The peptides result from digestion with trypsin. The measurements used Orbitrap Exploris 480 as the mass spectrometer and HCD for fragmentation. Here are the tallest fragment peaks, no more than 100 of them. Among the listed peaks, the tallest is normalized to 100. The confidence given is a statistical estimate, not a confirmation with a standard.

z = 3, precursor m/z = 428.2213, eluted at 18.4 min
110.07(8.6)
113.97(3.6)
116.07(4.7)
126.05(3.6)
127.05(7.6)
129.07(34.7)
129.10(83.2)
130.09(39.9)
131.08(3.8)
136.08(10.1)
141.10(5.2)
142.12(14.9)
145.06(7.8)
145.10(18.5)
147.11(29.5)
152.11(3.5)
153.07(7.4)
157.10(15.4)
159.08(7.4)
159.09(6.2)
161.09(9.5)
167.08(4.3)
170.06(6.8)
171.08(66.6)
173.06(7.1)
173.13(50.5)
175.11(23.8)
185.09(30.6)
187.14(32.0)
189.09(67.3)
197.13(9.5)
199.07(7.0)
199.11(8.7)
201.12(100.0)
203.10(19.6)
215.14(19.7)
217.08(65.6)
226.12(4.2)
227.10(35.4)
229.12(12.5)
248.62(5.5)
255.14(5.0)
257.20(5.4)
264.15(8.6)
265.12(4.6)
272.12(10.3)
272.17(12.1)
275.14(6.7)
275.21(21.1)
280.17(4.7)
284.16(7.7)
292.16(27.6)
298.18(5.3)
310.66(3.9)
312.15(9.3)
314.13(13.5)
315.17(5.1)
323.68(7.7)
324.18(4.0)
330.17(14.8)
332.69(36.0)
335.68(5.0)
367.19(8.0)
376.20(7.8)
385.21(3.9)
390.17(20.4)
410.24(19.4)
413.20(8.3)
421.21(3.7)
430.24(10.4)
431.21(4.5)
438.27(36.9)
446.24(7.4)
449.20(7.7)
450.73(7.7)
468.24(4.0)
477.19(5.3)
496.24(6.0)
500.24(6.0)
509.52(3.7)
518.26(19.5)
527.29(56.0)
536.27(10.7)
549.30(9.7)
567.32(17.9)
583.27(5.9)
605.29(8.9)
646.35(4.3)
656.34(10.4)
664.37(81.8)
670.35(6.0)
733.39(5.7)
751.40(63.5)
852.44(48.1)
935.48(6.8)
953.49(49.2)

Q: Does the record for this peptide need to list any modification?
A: Negative.

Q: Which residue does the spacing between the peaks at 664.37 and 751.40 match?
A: The match is serine (S): gap 87.03, residue mass 87.03.

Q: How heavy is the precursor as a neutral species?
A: 1281.642 Da [(m/z − 1.00728) × 3].

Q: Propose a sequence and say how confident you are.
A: {"TDITTSPEYKK": "very strong, 99%"}

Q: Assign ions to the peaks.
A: y1-H2O+ 129.10 | y1-NH3+ 130.09 | Imm-Y 136.08 | y1+ 147.11 | a2+ 189.09 | b2-H2O+ 199.07 | b2+ 217.08 | y2-H2O+ 257.20 | y2+ 275.21 | y4++ 284.16 | b3-H2O+ 312.15 | int. SPE 314.13 | y5-H2O++ 323.68 | y5-NH3++ 324.18 | b3+ 330.17 | y5++ 332.69 | y6-H2O++ 367.19 | y6++ 376.20 | int. PEY 390.17 | b4-H2O+ 413.20 | int. EYK 421.21 | b4+ 431.21 | y3+ 438.27 | int. PEYK 518.26 | y4-H2O+ 549.30 | y4+ 567.32 | y5+ 664.37 | y6-H2O+ 733.39 | y6+ 751.40 | y7+ 852.44 | y8-H2O+ 935.48 | y8+ 953.49

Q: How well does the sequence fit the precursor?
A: The error is -2.5 ppm, given a calculated m/z of 428.2224.

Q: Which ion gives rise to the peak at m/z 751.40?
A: m/z 751.40 is y6+: the last 6 residues (SPEYKK), charge 1+.

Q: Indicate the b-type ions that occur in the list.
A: b2, b3 and b4.

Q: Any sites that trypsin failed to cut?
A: Cleavage was missed after K10, for a total of 1.